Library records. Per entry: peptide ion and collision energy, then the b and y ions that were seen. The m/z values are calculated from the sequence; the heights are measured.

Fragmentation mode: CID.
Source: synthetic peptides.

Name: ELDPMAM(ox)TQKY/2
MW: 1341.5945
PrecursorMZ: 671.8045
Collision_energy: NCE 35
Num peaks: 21
243.1339 30 b2
310.1761 260 y2
343.6625 20 y5^2
358.1609 170 b3
438.2347 90 y3
493.2277 999 y8^2
539.2824 480 y4
550.7412 370 y9^2
581.2676 809 b10^2
586.2542 40 b5
607.2832 20 y10^2
657.2913 60 b6
686.3178 150 y5
757.3549 200 y6
804.3267 280 b7
888.3954 70 y7
905.3743 50 b8
985.4482 579 y8
1033.4329 160 b9
1100.4751 230 y9
1161.5278 160 b10

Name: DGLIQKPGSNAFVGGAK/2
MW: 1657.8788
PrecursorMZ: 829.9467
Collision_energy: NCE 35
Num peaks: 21
286.1397 70 b3
332.1928 30 y4
399.2238 40 b4
431.2613 20 y5
502.7616 10 y11^2
527.2824 50 b5
566.8091 30 y12^2
578.3297 20 y6
630.8384 40 y13^2
655.3774 40 b6
687.3804 80 y14^2
743.9225 10 y15^2
752.4301 10 b7
763.4097 30 y8
772.4332 360 y16^2
850.4418 20 y9
907.4632 30 y10
1004.5160 999 y11
1132.6110 160 y12
1260.6696 60 y13
1327.7004 30 b13

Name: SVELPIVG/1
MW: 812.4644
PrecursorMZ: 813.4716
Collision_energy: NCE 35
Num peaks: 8
316.1503 20 b3
385.2445 519 y4
429.2344 70 b4
498.3286 70 y5
526.2871 40 b5
627.3712 30 y6
639.3712 280 b6
738.4396 999 b7

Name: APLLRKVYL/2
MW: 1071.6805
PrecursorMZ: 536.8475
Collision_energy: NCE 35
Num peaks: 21
169.0972 50 b2
261.6679 20 y4^2
282.1812 60 b3
295.1652 430 y2
340.2343 20 b6^2
389.7685 280 b7^2
394.2336 10 y3
395.2653 40 b4
396.2605 40 y6^2
452.8026 180 y7^2
471.3002 799 b8^2
501.3289 999 y8^2
522.3286 50 y4
551.3664 60 b5
678.4297 130 y5
679.4614 250 b6
778.5298 699 b7
791.5138 210 y6
904.5978 190 y7
941.5931 20 b8
1001.6506 20 y8

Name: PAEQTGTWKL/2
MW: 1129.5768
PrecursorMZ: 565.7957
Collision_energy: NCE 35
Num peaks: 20
169.0972 40 b2
260.1969 120 y2
298.1397 190 b3
302.6763 20 y5^2
417.2294 30 y7^2
426.1983 210 b4
446.2762 90 y3
481.7507 10 y8^2
500.2484 290 b9^2
527.2460 140 b5
547.3239 999 y4
584.2675 70 b6
604.3453 180 y5
685.3151 130 b7
705.3930 310 y6
833.4516 150 y7
871.3945 310 b8
962.4942 400 y8
999.4894 90 b9
1033.5312 160 y9

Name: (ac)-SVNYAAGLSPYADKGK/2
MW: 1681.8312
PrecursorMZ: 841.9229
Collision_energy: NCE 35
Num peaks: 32
332.2292 230 y3
343.1612 160 b3
433.2243 30 y8^2
447.2562 160 y4
489.7664 50 y9^2
506.2245 719 b4
518.2933 130 y5
553.7957 30 y11^2
577.2617 549 b5
589.3142 50 y12^2
648.2988 280 b6
670.8459 180 y13^2
681.3566 50 y6
705.3203 619 b7
727.8674 140 y14^2
740.3594 90 b14^2
768.8701 80 b15^2
777.4016 539 y15^2
778.4094 849 y7
818.4043 270 b8
865.4414 939 y8
905.4363 130 b9
978.5255 300 y9
1035.5470 999 y10
1106.5841 759 y11
1165.5524 20 b11
1177.6212 609 y12
1236.5895 10 b12
1340.6844 60 y13
1454.7274 30 y14
1536.7329 40 b15
1553.7958 20 y15